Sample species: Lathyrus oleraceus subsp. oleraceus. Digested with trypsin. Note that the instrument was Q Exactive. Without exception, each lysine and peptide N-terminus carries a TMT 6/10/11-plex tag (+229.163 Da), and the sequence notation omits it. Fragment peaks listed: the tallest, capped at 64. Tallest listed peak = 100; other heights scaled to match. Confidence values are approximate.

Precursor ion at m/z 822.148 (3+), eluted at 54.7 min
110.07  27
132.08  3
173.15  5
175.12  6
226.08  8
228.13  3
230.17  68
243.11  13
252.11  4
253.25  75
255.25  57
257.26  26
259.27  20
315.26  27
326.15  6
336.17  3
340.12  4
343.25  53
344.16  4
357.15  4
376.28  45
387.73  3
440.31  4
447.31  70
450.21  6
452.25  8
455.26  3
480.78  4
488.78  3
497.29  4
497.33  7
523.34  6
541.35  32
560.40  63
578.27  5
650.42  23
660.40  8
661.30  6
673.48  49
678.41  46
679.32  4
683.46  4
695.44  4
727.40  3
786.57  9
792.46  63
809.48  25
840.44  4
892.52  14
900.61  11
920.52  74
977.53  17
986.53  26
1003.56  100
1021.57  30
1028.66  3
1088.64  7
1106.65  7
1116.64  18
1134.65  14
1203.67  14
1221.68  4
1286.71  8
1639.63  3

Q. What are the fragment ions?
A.
| m/z | ion |
|---|---|
| 110.07 | immonium H |
| 228.13 | NL internal |
| 230.17 | whole tag |
| 243.11 | NQ internal |
| 252.11 | HN internal |
| 315.26 | a1 |
| 326.15 | NQT-H2O internal |
| 336.17 | PTH internal |
| 343.25 | b1 |
| 344.16 | NQT internal |
| 357.15 | NQN internal |
| 376.28 | y1 |
| 387.73 | b5-H2O++ |
| 440.31 | b2 |
| 447.31 | y2 |
| 450.21 | PTHN internal |
| 452.25 | b6-NH3++ |
| 523.34 | b3-H2O |
| 541.35 | b3 |
| 560.40 | y3 |
| 578.27 | PTHNQ internal |
| 650.42 | a4 |
| 660.40 | b4-H2O |
| 673.48 | y4 |
| 678.41 | b4 |
| 679.32 | PTHNQT internal |
| 786.57 | y5 |
| 792.46 | b5 |
| 892.52 | a6 |
| 900.61 | y6 |
| 920.52 | b6 |
| 1003.56 | b7-H2O |
| 1021.57 | b7 |
| 1028.66 | y7 |
| 1106.65 | a8 |
| 1116.64 | b8-H2O |
| 1134.65 | b8 |
| 1203.67 | b9-H2O |
| 1221.68 | b9 |

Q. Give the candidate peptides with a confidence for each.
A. IPTHNQTLSTNQNLLLAK
Estimated probability: 0.99

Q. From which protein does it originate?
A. MPN domain-containing protein (KIW84_031081, A0A9D4XU24, Pisum sativum), residues 37 to 54.